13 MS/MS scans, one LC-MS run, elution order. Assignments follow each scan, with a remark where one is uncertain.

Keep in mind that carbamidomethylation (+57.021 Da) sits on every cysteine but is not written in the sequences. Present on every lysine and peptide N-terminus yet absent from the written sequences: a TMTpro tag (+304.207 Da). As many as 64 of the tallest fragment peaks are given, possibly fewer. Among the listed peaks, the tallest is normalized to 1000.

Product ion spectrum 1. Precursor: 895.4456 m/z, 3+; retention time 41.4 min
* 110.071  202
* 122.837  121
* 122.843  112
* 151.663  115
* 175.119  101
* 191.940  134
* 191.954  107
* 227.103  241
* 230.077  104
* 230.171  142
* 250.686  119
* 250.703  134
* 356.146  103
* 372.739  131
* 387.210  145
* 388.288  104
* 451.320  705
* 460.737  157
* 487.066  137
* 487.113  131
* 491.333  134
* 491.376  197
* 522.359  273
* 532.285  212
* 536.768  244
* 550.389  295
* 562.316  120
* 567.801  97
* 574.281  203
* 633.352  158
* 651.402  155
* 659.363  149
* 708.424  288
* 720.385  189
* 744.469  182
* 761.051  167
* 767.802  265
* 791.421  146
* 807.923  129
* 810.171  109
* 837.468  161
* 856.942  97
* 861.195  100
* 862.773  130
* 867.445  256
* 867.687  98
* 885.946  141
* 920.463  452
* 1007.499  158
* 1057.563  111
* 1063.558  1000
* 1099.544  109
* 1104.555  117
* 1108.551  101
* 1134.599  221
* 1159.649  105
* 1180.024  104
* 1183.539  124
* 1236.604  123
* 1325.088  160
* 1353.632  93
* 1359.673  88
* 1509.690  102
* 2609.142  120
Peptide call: AGEASAESTGAADGAAPEEGEAK
Estimated confidence: 99%
Could also be: none
PTMs: only the fixed ones
Cleavages seen: 15 of 22
Marked peaks:
  227.103 internal PE
  356.146 internal PEE
  451.320 y1+
  522.359 y2+
  532.285 y7++
  562.316 b3+
  567.801 y8++
  633.352 b4+
  651.402 y3+
  708.424 y4+
  720.385 b5+
  791.421 b6+
  837.468 y5+
  920.463 b7+
  1007.499 b8+
  1063.558 y7+
  1108.551 b9+
  1134.599 y8+
  1236.604 b11+
  1359.673 y11-H2O+

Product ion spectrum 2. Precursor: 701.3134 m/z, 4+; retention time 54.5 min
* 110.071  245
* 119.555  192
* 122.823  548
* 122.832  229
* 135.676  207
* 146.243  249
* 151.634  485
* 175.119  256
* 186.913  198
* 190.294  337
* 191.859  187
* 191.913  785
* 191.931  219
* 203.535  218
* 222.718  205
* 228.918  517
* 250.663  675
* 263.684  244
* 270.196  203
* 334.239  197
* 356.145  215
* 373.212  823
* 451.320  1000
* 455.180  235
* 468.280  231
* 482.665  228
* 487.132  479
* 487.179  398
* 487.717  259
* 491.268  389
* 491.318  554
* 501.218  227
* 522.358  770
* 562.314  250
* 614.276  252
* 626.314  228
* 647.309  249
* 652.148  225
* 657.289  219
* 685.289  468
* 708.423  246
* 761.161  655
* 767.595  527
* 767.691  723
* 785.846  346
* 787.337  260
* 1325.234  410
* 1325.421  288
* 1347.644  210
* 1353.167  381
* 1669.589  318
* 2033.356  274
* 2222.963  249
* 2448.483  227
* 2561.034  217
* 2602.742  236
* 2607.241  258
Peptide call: no peptide assigned

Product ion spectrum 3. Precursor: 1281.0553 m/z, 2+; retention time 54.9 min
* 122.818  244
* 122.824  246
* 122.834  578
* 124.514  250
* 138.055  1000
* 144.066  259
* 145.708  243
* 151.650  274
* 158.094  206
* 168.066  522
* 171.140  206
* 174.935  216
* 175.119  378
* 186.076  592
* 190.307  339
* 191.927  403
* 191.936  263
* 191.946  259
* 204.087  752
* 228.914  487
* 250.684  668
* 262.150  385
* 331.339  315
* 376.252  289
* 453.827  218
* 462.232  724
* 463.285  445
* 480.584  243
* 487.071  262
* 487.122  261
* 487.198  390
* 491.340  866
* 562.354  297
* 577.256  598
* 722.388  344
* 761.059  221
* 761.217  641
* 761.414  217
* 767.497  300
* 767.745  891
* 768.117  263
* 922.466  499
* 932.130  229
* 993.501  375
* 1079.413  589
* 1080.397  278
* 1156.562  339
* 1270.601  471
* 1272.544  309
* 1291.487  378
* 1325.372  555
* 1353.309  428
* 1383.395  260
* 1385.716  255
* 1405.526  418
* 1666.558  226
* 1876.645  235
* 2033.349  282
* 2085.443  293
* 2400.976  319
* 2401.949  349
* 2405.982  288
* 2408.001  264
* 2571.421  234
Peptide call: ASVCAEAYNPDEEEDDAESR
Estimated confidence: 99%
Could also be: none
PTMs: only the fixed ones
Cleavages seen: 13 of 19
Marked peaks:
  158.094 y1-NH3+
  175.119 y1+
  262.150 y2+
  376.252 b1+
  462.232 y4+
  463.285 b2+
  562.354 b3+
  577.256 y5+
  722.388 b4+
  922.466 b6+
  993.501 b7+
  1079.413 y9+
  1156.562 b8+
  1270.601 b9+
  1272.544 p-NH3++
  1291.487 y11+
  1405.526 y12+

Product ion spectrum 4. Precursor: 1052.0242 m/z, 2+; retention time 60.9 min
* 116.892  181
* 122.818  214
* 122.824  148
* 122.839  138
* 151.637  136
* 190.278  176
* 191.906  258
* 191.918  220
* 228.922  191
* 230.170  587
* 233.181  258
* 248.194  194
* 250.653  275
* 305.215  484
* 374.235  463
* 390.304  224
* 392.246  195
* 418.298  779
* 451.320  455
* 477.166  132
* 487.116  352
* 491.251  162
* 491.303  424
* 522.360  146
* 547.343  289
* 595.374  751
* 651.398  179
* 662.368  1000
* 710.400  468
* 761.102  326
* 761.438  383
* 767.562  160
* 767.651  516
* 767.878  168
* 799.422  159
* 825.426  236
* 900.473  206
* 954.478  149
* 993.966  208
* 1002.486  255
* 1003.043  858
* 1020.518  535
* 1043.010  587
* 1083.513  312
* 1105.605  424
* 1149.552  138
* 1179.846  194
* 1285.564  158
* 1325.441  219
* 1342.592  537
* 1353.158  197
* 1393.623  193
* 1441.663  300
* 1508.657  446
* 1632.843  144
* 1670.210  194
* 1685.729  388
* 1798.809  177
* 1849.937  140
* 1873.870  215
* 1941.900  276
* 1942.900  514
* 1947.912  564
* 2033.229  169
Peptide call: IEDVGSDEEDDSGK
Estimated confidence: 99%
Could also be: none
PTMs: only the fixed ones
Cleavages seen: 11 of 13
Marked peaks:
  305.215 tag ion
  390.304 a1+
  418.298 b1+
  451.320 y1+
  547.343 b2+
  595.374 y3+
  662.368 b3+
  710.400 y4+
  761.438 b4+
  825.426 y5+
  954.478 y6+
  1020.518 b7+
  1043.010 p-H2O++
  1083.513 y7+
  1149.552 b8+
  1285.564 y9+
  1342.592 y10+
  1393.623 b10+
  1441.663 y11+
  1508.657 b11+
  1685.729 y13+

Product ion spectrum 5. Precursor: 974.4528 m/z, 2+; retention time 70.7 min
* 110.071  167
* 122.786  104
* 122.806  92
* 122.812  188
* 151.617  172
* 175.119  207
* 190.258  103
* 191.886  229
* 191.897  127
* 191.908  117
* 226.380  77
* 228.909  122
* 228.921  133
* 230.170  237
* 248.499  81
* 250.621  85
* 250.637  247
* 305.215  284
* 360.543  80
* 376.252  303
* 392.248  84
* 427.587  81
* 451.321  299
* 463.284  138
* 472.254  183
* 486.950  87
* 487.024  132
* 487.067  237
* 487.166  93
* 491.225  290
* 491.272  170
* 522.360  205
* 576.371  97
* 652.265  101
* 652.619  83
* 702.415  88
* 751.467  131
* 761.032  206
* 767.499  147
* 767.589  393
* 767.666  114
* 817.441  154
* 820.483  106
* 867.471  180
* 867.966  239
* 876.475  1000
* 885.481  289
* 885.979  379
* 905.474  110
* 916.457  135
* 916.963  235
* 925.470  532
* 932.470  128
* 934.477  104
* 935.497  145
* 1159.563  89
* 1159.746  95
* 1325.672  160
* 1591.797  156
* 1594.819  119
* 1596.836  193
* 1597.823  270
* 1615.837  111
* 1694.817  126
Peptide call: ASLGS[Phospho]DDS[Phospho]TQAK
Estimated confidence: 95%
Could also be: none
PTMs: phosphorylation on S5 and phosphorylation on S8
Cleavages seen: 6 of 11
Marked peaks:
  305.215 tag ion
  376.252 b1+
  451.321 y1+
  463.284 b2+
  522.360 y2+
  576.371 b3+
  702.415 b5-H3PO4+
  751.467 y4+
  817.441 b6-H3PO4+
  820.483 y5-H3PO4+
  925.470 p-H3PO4++
  932.470 b7-H3PO4+

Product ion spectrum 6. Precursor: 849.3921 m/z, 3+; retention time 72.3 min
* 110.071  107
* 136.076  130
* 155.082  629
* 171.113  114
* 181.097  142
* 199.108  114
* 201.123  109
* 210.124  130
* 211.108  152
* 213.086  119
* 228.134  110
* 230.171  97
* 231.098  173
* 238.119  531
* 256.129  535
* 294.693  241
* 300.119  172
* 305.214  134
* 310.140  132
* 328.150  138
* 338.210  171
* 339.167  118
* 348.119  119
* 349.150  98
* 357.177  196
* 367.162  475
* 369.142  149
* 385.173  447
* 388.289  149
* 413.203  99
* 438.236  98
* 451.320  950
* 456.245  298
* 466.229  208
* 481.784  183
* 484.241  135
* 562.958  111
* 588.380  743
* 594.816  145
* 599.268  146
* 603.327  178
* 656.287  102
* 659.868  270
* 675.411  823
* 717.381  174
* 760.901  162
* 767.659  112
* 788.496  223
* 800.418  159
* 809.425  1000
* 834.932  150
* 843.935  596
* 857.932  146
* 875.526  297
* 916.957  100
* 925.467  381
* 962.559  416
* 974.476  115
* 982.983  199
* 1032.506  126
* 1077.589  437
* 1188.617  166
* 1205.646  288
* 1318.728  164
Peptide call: FS[Phospho]SGGEEEDFDRSMHK
Estimated confidence: 25%
Could also be: FSS[Phospho]GGEEEDFDRSMHK (prob. 15%); anything else (prob. 60%)
The doubt is over which residue is modified.
Marked peaks (top candidate):
  110.071 imm(H)
  294.693 y2++
  305.214 tag ion
  451.320 y1+
  481.784 y5++
  588.380 y2+
  962.559 y5+
  1077.589 y6+

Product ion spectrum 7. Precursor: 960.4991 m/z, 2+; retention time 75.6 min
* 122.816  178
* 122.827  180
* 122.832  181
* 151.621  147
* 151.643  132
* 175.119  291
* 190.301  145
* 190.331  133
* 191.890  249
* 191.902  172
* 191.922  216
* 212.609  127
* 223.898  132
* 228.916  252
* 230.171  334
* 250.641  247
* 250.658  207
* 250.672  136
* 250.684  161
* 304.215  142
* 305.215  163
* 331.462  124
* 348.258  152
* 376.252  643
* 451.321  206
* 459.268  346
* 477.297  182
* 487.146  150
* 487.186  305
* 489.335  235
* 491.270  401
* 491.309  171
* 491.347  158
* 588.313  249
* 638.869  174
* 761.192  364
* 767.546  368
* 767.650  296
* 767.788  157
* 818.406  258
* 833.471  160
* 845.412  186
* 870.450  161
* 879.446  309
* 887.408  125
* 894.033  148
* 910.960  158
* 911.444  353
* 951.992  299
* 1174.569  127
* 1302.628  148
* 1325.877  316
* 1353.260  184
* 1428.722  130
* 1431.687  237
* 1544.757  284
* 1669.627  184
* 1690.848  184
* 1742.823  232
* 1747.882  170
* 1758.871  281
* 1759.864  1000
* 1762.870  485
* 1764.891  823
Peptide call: AIEQSIEQEEGLNR
Estimated confidence: 98%
Could also be: none
PTMs: only the fixed ones
Cleavages seen: 9 of 13
Marked peaks:
  175.119 y1+
  305.215 tag ion
  348.258 a1+
  376.252 b1+
  459.268 y4+
  489.335 b2+
  588.313 y5+
  833.471 b5+
  845.412 y7+
  951.992 p-NH3++
  1174.569 y10+
  1302.628 y11+
  1544.757 y13+

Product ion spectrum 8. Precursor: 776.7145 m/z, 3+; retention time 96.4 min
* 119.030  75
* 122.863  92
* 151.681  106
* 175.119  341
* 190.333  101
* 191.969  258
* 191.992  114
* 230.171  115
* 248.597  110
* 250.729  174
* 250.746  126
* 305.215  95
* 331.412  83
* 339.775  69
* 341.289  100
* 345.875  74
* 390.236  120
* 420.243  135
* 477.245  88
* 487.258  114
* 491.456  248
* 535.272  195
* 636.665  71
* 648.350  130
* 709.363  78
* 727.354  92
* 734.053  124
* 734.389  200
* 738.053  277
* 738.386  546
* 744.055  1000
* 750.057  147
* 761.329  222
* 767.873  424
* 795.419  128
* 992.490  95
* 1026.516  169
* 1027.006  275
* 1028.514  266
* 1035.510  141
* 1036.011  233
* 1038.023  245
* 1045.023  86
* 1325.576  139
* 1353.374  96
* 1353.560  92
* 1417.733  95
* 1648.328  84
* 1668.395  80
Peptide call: DDIFSS[Phospho]LEEEGKDR
Estimated confidence: 35%
Could also be: DDIFS[Phospho]SLEEEGKDR (prob. 30%); anything else (prob. 35%)
The doubt is over which residue is modified.
Marked peaks (top candidate):
  175.119 y1+
  305.215 tag ion
  390.236 y4++
  420.243 b1+
  535.272 b2+
  648.350 b3+
  744.055 p-H3PO4+++
  795.419 b4+
  1028.514 b13-H3PO4++

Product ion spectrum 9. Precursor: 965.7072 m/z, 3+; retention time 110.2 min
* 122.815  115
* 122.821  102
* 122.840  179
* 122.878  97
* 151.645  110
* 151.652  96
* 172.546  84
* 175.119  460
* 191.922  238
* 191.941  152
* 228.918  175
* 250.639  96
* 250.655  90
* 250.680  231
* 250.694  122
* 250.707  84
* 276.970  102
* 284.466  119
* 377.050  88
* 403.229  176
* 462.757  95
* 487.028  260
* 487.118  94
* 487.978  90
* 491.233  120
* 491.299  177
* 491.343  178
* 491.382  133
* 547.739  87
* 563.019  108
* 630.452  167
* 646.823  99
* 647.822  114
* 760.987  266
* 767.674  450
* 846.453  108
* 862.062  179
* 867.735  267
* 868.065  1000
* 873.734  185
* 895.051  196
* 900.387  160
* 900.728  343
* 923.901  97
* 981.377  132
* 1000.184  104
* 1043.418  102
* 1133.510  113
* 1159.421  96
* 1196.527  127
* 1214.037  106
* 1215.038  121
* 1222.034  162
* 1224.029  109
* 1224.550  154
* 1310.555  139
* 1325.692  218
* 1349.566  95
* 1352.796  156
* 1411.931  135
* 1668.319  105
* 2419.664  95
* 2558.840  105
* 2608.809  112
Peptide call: no confident match

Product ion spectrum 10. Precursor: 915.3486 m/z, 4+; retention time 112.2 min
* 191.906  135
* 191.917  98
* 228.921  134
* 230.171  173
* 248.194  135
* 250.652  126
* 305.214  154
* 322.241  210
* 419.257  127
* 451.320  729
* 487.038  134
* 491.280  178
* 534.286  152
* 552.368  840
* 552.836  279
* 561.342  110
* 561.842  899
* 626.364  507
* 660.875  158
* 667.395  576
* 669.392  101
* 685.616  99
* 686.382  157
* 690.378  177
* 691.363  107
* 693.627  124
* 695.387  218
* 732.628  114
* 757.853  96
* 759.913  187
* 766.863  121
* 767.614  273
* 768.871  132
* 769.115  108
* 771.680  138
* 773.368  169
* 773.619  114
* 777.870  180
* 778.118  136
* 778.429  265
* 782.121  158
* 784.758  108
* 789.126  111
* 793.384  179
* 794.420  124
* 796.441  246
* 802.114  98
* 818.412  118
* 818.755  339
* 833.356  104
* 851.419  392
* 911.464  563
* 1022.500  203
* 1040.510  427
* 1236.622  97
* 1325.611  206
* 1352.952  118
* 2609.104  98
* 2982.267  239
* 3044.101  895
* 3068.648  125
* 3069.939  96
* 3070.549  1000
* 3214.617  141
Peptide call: no peptide assigned

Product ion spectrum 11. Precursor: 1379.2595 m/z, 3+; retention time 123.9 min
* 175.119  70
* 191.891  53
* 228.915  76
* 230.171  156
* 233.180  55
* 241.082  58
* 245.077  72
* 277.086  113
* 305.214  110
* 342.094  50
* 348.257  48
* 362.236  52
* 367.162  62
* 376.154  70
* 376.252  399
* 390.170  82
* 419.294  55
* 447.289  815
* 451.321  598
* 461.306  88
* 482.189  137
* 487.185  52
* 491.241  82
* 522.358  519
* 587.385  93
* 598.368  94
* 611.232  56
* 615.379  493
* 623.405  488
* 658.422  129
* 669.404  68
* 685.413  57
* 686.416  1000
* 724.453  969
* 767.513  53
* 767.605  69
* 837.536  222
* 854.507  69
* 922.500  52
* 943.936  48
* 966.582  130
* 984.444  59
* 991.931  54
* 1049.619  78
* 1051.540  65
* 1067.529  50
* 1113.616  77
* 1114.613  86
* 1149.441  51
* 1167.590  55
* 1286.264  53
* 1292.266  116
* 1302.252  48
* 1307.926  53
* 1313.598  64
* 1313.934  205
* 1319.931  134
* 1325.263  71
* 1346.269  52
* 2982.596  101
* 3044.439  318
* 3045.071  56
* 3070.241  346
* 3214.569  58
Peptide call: not identified

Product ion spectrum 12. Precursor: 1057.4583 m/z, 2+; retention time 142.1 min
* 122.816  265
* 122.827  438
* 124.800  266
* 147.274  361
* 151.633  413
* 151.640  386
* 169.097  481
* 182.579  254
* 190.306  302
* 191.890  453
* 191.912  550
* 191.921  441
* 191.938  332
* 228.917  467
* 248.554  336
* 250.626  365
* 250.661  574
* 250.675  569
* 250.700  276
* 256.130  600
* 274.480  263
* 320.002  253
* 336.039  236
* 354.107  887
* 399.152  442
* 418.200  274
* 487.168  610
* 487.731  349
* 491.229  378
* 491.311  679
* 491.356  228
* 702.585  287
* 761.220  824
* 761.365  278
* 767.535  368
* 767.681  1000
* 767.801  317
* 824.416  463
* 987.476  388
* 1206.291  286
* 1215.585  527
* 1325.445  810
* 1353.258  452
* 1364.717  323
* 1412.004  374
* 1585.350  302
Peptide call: no reliable match

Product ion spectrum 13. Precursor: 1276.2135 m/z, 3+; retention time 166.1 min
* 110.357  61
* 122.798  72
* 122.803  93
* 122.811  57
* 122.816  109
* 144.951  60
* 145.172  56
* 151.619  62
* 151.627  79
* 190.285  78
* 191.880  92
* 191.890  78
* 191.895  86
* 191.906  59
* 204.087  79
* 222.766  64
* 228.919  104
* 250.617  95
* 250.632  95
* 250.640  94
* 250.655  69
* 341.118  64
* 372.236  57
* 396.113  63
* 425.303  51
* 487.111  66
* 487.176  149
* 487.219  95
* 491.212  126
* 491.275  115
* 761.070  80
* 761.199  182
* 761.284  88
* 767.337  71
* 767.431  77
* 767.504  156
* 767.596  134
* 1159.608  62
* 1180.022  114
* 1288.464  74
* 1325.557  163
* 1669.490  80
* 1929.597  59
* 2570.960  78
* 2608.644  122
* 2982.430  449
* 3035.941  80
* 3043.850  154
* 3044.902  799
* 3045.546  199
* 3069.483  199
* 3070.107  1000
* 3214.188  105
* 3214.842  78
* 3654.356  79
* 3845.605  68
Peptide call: unassigned

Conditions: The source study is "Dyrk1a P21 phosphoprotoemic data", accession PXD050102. This one is from Mus musculus. The sample: material: whole brain; time: postnatal day 21; extract: phosphopeptide immunoaffinity enrichment. Cleavage enzyme: trypsin. Instrument: Orbitrap Fusion, HCD.